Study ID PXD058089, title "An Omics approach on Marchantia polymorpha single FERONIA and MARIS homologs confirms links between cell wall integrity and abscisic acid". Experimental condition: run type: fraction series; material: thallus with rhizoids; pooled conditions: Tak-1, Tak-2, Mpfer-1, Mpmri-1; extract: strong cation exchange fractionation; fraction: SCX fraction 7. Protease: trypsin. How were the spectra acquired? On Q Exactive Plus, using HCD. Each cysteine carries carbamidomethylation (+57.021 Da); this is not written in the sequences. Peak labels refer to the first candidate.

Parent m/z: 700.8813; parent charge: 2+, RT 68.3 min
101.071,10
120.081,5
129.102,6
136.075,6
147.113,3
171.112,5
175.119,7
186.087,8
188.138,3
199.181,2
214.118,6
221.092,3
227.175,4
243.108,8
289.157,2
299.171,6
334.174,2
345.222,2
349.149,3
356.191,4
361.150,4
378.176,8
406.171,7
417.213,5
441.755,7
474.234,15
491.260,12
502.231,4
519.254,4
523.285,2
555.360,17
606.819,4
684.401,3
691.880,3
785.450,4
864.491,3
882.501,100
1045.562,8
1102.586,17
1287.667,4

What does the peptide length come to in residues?
The peptide has 13 residues.

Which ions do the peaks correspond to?
mz,ion
101.071,Imm-Q
136.075,Imm-Y
171.112,b2
175.119,y1
186.087,internal GQ
221.092,internal GY
243.108,internal GQG
299.171,b3
345.222,y3
349.149,internal QGY
356.191,b4
406.171,internal GQGY
441.755,y8^2+
491.260,a5
502.231,b5-NH3
519.254,b5
523.285,y9^2+
555.360,y5
606.819,y11-H2O^2+
684.401,y6
785.450,y7
864.491,y8-H2O
882.501,y8
1045.562,y9
1102.586,y10
1287.667,y12

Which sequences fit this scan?
IGQGYPTEPIGLR (99%)

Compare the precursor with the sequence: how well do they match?
Theoretical m/z 700.8803; mass error +1.5 ppm.